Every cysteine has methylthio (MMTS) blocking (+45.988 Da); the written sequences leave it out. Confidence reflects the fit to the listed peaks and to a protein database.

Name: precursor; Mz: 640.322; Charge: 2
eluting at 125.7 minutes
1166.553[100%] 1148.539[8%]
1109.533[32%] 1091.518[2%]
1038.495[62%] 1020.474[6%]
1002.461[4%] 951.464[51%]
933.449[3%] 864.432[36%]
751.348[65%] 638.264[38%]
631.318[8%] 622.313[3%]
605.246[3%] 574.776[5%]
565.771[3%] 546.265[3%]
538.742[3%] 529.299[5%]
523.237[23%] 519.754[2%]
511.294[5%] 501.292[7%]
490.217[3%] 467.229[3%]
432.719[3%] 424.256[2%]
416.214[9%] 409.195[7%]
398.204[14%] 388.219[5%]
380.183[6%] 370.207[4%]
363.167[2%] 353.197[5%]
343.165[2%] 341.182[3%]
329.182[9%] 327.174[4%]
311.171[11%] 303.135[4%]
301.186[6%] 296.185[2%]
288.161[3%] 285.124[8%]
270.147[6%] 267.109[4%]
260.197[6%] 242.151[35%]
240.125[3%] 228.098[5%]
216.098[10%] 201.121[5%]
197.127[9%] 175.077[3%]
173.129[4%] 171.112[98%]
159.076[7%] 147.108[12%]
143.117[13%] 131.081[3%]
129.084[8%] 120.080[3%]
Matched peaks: 260.197 [y2], 409.195 [y3], 523.237 [y4], 638.264 [y5], 751.348 [y6], 864.432 [y7], 432.719 [y7^2], 951.464 [y8], 1038.495 [y9], 519.754 [y9^2], 1109.533 [y10], 1166.553 [y11], 171.112 [b2], 242.151 [b3], 329.182 [b4], 416.214 [b5], 529.299 [b6], 933.449 [y8-H2O], 467.229 [y8-H2O^2], 1091.518 [y10-H2O], 546.265 [y10-H2O^2], 1148.539 [y11-H2O], 574.776 [y11-H2O^2], 311.171 [b4-H2O], 398.204 [b5-H2O], 143.117 [a2], 301.186 [a4], 388.219 [a5], 631.318 [precursor-H2O^2], 131.081 [AS-CO internal], 159.076 [AS internal], 216.098 [GAS internal]
Best hit: IGASSLLDNCLK
Certainty: 99%
Could also be: none found
PTMs: only the fixed ones
Calculated monoisotopic mass: 1278.6312 Da
Source protein: deoxyribose-phosphate aldolase (HPBE_LOCUS15125, A0A3P7ZN57)
Order not fixed by the main ion series: L11-K12

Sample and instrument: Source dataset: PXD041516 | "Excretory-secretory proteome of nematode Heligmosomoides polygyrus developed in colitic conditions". The analysed material came from Heligmosomoides polygyrus bakeri. Sample conditions: material: excretory-secretory products; time: L4 stage (6 days post infection). Cleavage enzyme: trypsin. Instrument for these spectra: LTQ Orbitrap Elite.